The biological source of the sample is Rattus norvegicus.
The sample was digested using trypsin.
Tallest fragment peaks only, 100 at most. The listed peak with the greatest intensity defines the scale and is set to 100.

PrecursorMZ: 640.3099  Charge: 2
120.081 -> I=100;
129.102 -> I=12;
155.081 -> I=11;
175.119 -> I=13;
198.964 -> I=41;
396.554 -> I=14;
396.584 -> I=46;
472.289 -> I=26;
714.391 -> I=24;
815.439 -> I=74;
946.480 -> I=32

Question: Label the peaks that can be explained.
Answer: 175.12 = y1, 472.29 = y4, 714.39 = y6, 815.44 = y7, 946.48 = y8, 120.08 = F immonium

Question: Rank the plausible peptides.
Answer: ADFMTNQSPLR, 99%